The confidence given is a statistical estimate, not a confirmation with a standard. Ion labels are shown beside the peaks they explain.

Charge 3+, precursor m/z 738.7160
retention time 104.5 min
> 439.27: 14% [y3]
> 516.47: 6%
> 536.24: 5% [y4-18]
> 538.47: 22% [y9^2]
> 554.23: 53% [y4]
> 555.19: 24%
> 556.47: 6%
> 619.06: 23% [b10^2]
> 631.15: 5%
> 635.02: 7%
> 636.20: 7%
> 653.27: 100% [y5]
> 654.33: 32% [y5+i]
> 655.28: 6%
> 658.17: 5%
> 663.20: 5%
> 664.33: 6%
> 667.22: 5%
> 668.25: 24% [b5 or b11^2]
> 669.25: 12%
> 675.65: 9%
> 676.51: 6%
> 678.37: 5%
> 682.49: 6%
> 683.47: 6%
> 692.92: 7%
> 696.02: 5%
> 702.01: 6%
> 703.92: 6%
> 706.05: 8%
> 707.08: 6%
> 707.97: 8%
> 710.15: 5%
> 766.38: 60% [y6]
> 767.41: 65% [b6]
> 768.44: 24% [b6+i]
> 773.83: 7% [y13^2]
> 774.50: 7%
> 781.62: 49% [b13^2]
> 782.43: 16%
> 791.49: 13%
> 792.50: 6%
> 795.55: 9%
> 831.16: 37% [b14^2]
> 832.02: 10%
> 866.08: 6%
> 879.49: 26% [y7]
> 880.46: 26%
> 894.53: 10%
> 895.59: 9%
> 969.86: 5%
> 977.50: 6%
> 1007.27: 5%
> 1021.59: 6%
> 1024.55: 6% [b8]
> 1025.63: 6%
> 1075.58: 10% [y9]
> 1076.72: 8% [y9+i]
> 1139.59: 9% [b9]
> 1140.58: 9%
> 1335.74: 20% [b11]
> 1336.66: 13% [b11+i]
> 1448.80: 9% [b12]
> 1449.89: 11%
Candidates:
  YIDYLVQEDPVLLVDYTR, 99%
PTMs: none
Theoretical neutral mass: 2213.1256 Da
Mass error: +0.3 ppm
Intensity explained: 65%
Backbone bonds with an ion: 10 of 17
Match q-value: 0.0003
Taxon: Mesomycoplasma hyopneumoniae
Precursor neutral mass: 2213.126 Da

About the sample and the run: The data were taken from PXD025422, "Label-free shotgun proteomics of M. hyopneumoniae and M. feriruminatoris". Species listed for the study: Mesomycoplasma hyopneumoniae 232 and Mycoplasma feriruminatoris. Recorded for this sample: strain: 232; material: cells; medium: Hayflick medium without glucose with 0.5% sodium pyruvate; time: 48 h growth. Proteins were digested with trypsin. The spectra come from LTQ Orbitrap Velos, and fragmentation was by CID. Expect fragment mass errors of up to 0.5 m/z.